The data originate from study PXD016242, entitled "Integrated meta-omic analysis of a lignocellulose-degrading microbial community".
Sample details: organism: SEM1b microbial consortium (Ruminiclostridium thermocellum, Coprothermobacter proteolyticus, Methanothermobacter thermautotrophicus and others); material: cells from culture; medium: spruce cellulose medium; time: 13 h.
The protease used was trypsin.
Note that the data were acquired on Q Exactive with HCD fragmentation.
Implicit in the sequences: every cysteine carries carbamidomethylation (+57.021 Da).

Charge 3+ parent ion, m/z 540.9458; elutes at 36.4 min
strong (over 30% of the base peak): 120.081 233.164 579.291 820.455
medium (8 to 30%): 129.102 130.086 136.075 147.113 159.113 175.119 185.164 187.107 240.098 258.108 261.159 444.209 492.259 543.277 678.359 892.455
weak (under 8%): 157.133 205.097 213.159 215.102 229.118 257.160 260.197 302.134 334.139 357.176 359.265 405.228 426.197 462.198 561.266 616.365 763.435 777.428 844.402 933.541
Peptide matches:
1. SVEQVSVDVVSSMVR: firm, 99%
Modifications: none | Elemental formula: C67H117N19O25S | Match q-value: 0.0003 | Protein match: Carboxyl-protease (COPRO5265_0964, B5Y942) | Residues: 144-158
Ions assigned:
m/z 175.119: y1
m/z 405.228: y3
m/z 492.259: y4
m/z 579.291: y5
m/z 678.359: y6
m/z 777.428: y7
m/z 892.455: y8
m/z 187.107: b2
m/z 444.209: b4
m/z 543.277: b5
m/z 844.402: b8
m/z 257.160: y2-NH3
m/z 426.197: b4-H2O
m/z 159.113: a2
m/z 302.134: internal SVD
m/z 357.176: internal VEQ